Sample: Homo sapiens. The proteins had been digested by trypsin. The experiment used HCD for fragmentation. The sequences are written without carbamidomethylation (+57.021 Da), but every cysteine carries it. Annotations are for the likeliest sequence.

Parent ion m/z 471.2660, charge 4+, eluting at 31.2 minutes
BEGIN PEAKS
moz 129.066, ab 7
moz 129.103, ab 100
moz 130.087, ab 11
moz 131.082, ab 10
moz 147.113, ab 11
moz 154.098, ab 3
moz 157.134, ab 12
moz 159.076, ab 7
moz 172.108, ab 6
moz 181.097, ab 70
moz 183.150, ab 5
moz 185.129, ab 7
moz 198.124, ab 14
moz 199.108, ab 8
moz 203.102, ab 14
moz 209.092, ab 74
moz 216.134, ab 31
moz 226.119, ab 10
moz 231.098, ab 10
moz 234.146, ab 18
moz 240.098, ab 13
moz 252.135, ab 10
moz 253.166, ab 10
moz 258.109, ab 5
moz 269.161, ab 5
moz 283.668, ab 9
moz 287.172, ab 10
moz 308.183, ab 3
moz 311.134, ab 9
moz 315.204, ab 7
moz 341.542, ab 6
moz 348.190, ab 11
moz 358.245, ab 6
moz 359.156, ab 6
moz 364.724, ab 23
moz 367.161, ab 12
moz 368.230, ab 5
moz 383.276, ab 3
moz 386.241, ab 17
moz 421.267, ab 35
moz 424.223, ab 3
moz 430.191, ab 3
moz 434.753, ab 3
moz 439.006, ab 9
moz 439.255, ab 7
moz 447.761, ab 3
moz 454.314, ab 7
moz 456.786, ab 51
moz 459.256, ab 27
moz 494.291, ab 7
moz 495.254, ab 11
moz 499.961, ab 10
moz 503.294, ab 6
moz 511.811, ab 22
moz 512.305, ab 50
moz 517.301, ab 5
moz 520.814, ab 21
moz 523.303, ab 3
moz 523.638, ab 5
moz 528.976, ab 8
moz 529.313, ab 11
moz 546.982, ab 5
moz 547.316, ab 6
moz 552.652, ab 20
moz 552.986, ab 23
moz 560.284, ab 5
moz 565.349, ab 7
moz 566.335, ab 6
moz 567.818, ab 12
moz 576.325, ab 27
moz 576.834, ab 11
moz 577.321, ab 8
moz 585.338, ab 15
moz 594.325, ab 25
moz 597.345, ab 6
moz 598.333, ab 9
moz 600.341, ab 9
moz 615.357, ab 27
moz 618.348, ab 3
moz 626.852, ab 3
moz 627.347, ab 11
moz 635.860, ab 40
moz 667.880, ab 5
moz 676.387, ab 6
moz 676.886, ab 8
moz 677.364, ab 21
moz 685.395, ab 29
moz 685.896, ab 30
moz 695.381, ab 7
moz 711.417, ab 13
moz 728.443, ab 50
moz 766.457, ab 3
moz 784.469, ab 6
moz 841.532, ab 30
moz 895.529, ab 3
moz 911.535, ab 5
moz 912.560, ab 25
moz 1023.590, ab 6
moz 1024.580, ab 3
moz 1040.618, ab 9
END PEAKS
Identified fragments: 147.113 [y1], 234.146 [y2], 459.256 [y4], 615.357 [y5], 308.183 [y5++], 728.443 [y6], 364.724 [y6++], 841.532 [y7], 421.267 [y7++], 912.560 [y8], 456.786 [y8++], 1040.618 [y9], 520.814 [y9++], 585.338 [y10++], 635.860 [y11++], 685.395 [y12++], 499.961 [y13+++], 528.976 [y14+++], 552.652 [y15+++], 439.006 [y16++++], 129.103 [y1-H2O], 130.087 [y1-NH3], 216.134 [y2-H2O], 597.345 [y5-H2O], 598.333 [y5-NH3], 711.417 [y6-NH3], 895.529 [y8-NH3], 1023.590 [y9-NH3], 511.811 [y9-H2O++], 512.305 [y9-NH3++], 626.852 [y11-H2O++], 627.347 [y11-NH3++], 676.387 [y12-H2O++], 676.886 [y12-NH3++], 209.092 [b2-H2O], 367.161 [b4-H2O], 495.254 [b5-H2O], 594.325 [b6-H2O], 348.190 [b7-H2O++], 199.108 [a2], 131.082 [internal AS-CO], 157.134 [internal AL-CO], 159.076 [internal AS], 185.129 [internal AL], 198.124 [internal PQ-CO], 203.102 [internal TE-CO], 226.119 [internal PQ], 231.098 [internal TE], 240.098 [internal EQ-H2O], 258.109 [internal EQ], 269.161 [internal ASK-H2O], 287.172 [internal ASK], 315.204 [internal SKV], 359.156 [internal TEQ], 383.276 [internal LLR], 386.241 [internal ASKV], 430.191 [internal TEQA], 454.314 [internal ALLR], 439.255 [y16++++ iso1], 529.313 [y14+++ iso1], 552.986 [y15+++ iso1], 685.896 [y12++ iso1]
Ranked matches:
1. EPASKVTEQALLRPQSK [very high]
PTMs: none
Error: +1.5 ppm
Cleavages seen: 15 of 16
From protein: Pleckstrin homology domain-containing family A member 1 (PLEKHA1, Q9HB21)
Location: 365-381
Protein's organism: Homo sapiens
Neutral mass: 1881.035 Da
Residues the ladder does not order: P14-Q15